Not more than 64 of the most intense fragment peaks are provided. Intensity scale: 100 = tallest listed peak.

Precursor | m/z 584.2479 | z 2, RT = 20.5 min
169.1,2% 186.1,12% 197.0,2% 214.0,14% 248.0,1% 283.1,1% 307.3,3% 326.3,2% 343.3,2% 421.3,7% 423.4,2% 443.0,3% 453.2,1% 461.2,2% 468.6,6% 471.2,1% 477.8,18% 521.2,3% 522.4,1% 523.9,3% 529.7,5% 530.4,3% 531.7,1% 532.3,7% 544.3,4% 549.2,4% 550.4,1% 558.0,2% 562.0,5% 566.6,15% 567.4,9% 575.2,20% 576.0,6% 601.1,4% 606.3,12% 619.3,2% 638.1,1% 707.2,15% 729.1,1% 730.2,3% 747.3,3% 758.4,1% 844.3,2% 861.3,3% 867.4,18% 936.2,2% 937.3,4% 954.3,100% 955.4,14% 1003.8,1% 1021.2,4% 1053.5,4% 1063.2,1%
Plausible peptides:
1. NVSC[Carbamidomethyl]TGQNC[Carbamidomethyl]K (prob. 99%)
Precursor error: +0.3 ppm | Intensity explained: 79% | Bond coverage: 9 of 9 | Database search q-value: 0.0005 | Residues whose order the peaks leave open: none
Marked peaks:
169.1,2%[?] 186.1,12%[a2] 197.0,2%[b2-NH3] 214.0,14%[b2] 248.0,1%[?] 283.1,1%[?] 307.3,3%[y2] 326.3,2%[?] 343.3,2%[?] 421.3,7%[y3] 423.4,2%[?] 443.0,3%[b4-H2O] 453.2,1%[?] 461.2,2%[?] 468.6,6%[?] 471.2,1%[?] 477.8,18%[y8^2] 521.2,3%[?] 522.4,1%[?] 523.9,3%[?] 529.7,5%[?] 530.4,3%[?] 531.7,1%[?] 532.3,7%[y4-NH3] 544.3,4%[b5-H2O] 549.2,4%[y4] 550.4,1%[?] 558.0,2%[?] 562.0,5%[b5] 566.6,15%[?] 567.4,9%[?] 575.2,20%[parent-H2O^2] 576.0,6%[?] 601.1,4%[b6-H2O] 606.3,12%[y5] 619.3,2%[b6] 638.1,1%[?] 707.2,15%[y6] 729.1,1%[?] 730.2,3%[b7-NH3] 747.3,3%[b7] 758.4,1%[?] 844.3,2%[b8-NH3] 861.3,3%[b8] 867.4,18%[y7] 936.2,2%[?] 937.3,4%[y8-NH3] 954.3,100%[y8] 955.4,14%[y8 13C] 1003.8,1%[?] 1021.2,4%[b9] 1053.5,4%[y9] 1063.2,1%[?]

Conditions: The sample analysed here came from Nephila pilipes. Sample details: material: dragline silk. Peptides were generated by digestion with trypsin. Measured on LTQ Orbitrap. MS2 resolution: low (0.5 m/z tolerance).